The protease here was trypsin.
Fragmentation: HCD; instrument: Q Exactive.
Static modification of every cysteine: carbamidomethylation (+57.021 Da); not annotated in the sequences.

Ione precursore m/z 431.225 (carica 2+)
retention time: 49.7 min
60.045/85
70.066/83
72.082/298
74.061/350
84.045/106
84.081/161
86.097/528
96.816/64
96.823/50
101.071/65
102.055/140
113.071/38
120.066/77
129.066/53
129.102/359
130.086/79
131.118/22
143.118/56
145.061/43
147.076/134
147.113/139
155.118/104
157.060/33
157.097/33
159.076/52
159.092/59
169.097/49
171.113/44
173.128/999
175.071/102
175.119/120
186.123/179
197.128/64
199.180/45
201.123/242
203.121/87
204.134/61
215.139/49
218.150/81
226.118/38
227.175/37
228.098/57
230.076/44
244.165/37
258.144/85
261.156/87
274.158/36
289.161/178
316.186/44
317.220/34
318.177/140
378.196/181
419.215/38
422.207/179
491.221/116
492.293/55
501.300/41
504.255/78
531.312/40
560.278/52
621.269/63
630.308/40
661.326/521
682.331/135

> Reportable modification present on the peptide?
No reportable modification.

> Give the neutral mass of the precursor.
860.435 Da, which is the difference m/z − 1.00728 multiplied by 2.

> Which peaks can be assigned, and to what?
175.119 = y1+; 289.161 = y2+; 491.221 = y4+; 661.326 = y6+; 201.123 = b2+; 258.144 = b3+; 74.061 = a1+; 173.128 = a2+; 129.102 = int. VG-CO; 143.118 = int. GL-CO; 157.097 = int. VG; 171.113 = int. GL; 230.076 = int. DN; 60.045 = S immonium; 72.082 = V immonium; 86.097 = L/I immonium

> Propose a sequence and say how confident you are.
  TVGLSDNR (very strong)